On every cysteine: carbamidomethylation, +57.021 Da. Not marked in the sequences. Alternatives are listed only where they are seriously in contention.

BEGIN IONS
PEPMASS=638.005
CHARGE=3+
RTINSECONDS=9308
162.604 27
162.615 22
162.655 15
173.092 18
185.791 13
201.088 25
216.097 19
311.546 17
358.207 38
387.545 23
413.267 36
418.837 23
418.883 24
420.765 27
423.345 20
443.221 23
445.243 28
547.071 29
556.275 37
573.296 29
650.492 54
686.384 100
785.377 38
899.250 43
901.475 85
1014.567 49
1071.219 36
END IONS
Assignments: 358.207 [y_3], 445.243 [y_4], 573.296 [y_5], 686.384 [y_6], 901.475 [y_8], 1014.567 [y_9], 201.088 [b_2], 443.221 [b_4], 785.377 [b_7], 556.275 [y_5-NH3], 173.092 [a_2], 216.097 [SQ internal]
Peptide candidates:
1) AEELINDLLSQIQSPNK (70%)
2) AEELINDILSQIQSPNK (30%)
The I/L forms fit the peaks equally well.
Precursor neutral mass: 1910.993 Da

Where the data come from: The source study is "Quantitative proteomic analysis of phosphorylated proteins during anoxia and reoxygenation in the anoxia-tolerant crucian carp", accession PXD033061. The biological material was derived from Carassius carassius. The sample: material: brain; extract: phosphopeptides (TiO2 enrichment). Protease for the digest: trypsin. Acquisition instrument: Q Exactive.